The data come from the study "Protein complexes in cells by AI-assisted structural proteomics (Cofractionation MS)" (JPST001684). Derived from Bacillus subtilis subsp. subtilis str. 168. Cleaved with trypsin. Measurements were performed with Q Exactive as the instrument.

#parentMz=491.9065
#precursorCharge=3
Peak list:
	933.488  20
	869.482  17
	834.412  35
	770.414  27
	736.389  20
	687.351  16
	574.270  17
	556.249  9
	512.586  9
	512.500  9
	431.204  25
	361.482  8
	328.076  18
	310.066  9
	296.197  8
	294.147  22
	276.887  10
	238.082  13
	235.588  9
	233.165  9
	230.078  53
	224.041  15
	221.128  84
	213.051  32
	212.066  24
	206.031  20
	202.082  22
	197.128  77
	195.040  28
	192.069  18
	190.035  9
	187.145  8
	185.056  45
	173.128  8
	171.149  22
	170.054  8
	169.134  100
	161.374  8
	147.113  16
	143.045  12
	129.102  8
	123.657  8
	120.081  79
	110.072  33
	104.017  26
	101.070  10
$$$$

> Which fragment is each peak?
147.113 (y(1)), 294.147 (y(2)), 431.204 (y(3)), 574.270 (y(4)), 687.351 (y(5)), 834.412 (y(6)), 933.488 (y(7)), 230.078 (b(2)), 129.102 (y(1)-H2O), 556.249 (y(4)-H2O), 212.066 (b(2)-H2O), 213.051 (b(2)-NH3), 328.076 (b(3)-NH3), 202.082 (a(2)), 296.197 (PVV internal), 110.072 (immonium H), 120.081 (immonium F)

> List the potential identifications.
1) DNDPVVFLE[Methyl]HM[Oxidation]K | strong, 90%

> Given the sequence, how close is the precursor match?
Using the theoretical m/z of 491.9063, one obtains an error of +0.5 ppm.

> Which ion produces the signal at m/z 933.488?
m/z 933.488 is assigned as y(7), that is, the last 7 residues (VFLEHMK), charge 1+.

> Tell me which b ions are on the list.
b2.

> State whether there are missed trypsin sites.
The peptide contains none.